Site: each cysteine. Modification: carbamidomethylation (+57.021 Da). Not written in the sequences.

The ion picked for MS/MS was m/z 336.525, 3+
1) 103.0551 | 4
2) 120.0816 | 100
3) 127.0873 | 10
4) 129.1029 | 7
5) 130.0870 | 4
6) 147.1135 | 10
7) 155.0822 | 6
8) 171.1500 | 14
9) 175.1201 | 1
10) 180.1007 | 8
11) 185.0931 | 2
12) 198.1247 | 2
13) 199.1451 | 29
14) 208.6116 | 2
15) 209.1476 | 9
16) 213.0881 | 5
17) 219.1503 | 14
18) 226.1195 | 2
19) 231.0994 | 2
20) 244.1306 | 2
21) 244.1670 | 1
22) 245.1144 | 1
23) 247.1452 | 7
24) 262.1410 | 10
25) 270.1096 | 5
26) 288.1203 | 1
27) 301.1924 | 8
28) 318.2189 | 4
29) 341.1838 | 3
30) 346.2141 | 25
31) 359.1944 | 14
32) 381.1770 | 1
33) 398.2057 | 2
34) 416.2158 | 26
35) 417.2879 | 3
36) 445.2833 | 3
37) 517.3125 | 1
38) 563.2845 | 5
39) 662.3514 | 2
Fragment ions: 120.0816 is imm(F); 127.0873 is int. GP-CO; 129.1029 is y1-H2O; 130.0870 is y1-NH3; 147.1135 is y1; 155.0822 is int. GP; 171.1500 is a2; 180.1007 is y3++; 185.0931 is int. PD-CO; 199.1451 is b2; 208.6116 is y4++; 213.0881 is int. PD; 219.1503 is int. VF-CO; 244.1306 is y2-H2O; 245.1144 is y2-NH3; 247.1452 is int. VF; 262.1410 is y2; 270.1096 is int. GPD; 318.2189 is a3; 341.1838 is y3-H2O; 346.2141 is b3; 359.1944 is y3; 398.2057 is y4-H2O; 416.2158 is y4; 417.2879 is a4; 445.2833 is b4; 563.2845 is y5; 662.3514 is y6
Proposed sequence: VVFVFGPDK [99%]
Calculated monoisotopic mass: 1006.5488 Da
Matched intensity: 91%
Cleavages seen: 7 of 8
Species: Homo sapiens
Precursor neutral mass: 1006.553 Da
Order taken from the database: none

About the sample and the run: The analysed material came from Homo sapiens. enzyme=trypsin. Fragmentation used: HCD.